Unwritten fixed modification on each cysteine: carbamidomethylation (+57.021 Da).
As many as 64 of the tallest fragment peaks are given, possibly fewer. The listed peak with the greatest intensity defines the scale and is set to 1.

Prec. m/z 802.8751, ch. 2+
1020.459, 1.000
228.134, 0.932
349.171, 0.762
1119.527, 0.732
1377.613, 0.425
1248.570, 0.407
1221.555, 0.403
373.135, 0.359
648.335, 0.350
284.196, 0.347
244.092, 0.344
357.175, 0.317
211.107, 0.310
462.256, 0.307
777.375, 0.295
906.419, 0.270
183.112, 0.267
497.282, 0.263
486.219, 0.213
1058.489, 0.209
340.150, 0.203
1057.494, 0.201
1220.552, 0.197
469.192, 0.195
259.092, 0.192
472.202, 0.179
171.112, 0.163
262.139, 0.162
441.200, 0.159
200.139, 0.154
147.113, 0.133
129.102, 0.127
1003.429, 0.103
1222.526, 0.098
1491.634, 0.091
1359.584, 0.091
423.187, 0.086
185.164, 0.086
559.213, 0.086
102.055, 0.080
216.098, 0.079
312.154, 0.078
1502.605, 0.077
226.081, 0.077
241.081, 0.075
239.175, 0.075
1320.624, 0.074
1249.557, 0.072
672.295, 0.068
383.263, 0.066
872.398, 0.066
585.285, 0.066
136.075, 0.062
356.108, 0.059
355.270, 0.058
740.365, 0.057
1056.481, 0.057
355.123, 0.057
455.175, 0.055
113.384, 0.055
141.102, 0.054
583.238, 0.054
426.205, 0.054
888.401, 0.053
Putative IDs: {"LNEEVNEEWISDK": "very high"}
PTMs: none; Calculated mass: 1603.7366 Da; Precursor mass error: -0.6 ppm; Intensity explained: 70%; Bonds covered: 11 of 12; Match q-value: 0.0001; Protein match: NADH dehydrogenase [ubiquinone] iron-sulfur protein 1, mitochondrial (AXG93_2423s1290, A0A176VNQ2); Residues: 363-375; Precursor neutral mass: 1603.736 Da
Labelled peaks: 102.055 = imm E; 129.102 = y1-18; 147.113 = y1; 200.139 = a2; 211.107 = b2-17; 216.098 = internal NE-28; 226.081 = internal NE-18; 228.134 = b2; 241.081 = internal EE-18; 244.092 = internal NE; 259.092 = internal EE; 262.139 = y2; 340.150 = b3-17; 349.171 = y3; 355.123 = internal NEE-18; 357.175 = b3; 373.135 = internal NEE; 462.256 = y4; 469.192 = b4-17; 472.202 = internal NEEV; 486.219 = b4; 559.213 = internal NEEW; 585.285 = b5; 648.335 = y5; 777.375 = y6; 888.401 = y7-18; 906.419 = y7; 1003.429 = y8-17; 1020.459 = y8; 1119.527 = y9; 1248.570 = y10; 1377.613 = y11
Probably co-isolated: VALVYGQMNEPPGAR, 2+, precursor 801.41. Ions: 171.112 = b2; 284.196 = b3; 383.263 = b4; 497.282 = y5; 740.365 = y7; 1056.481 = y10

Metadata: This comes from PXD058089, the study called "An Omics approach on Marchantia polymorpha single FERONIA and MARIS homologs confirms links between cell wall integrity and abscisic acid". Organism: Marchantia polymorpha. The peptides come from proteins digested with trypsin. The instrument was Q Exactive Plus, and the fragmentation method was HCD.